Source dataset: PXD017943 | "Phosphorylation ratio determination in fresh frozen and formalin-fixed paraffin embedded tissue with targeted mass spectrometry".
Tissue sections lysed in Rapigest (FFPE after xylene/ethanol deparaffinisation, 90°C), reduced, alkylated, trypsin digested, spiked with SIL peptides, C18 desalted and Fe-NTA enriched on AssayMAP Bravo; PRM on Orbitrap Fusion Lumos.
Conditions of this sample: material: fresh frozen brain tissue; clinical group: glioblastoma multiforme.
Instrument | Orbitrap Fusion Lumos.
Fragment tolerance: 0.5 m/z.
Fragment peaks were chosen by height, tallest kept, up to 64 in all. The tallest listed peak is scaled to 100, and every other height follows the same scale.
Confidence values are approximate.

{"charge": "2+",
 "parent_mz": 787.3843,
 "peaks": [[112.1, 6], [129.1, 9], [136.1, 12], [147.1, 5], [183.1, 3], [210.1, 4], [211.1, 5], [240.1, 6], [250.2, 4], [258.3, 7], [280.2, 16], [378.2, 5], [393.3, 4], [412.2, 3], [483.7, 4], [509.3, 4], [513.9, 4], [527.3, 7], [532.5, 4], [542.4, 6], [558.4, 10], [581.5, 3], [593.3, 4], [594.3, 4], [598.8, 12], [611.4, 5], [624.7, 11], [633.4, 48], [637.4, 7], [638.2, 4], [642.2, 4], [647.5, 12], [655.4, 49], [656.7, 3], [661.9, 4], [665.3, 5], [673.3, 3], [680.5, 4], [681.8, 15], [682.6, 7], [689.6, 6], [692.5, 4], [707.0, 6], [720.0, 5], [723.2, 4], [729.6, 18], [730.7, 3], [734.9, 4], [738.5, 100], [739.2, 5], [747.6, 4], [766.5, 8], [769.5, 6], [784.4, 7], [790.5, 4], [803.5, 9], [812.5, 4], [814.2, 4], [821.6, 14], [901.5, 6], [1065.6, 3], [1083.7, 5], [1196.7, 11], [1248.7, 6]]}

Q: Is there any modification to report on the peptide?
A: Yes. Modification(s): phosphorylation on S3.

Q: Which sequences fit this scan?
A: LPS(+79.97)LGNKEPPGQEK (prob. 99%)

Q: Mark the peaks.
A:
129.1 → y1-H2O
147.1 → y1
183.1 → a2
211.1 → b2
258.3 → y2-H2O
280.2 → b3-H3PO4
378.2 → b3
393.3 → b4-H3PO4
513.9 → y9 2+
542.4 → y10 2+
558.4 → y5
598.8 → y11 2+
633.4 → y12-H3PO4 2+
637.4 → y6-H2O
655.4 → y6
692.5 → b7-H3PO4
738.5 → precursor-H3PO4 2+
766.5 → y7-H2O
784.4 → y7
790.5 → b7
821.6 → b8-H3PO4
901.5 → b8-H2O
1065.6 → y10-H2O
1083.7 → y10
1196.7 → y11

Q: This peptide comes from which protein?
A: Cystine/glutamate transporter (SLC7A11, Q9UPY5), residues 24 to 37.

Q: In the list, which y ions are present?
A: y1, y5, y6, y7, y9, y10 and y11.

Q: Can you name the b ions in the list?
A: b2, b3 and b7.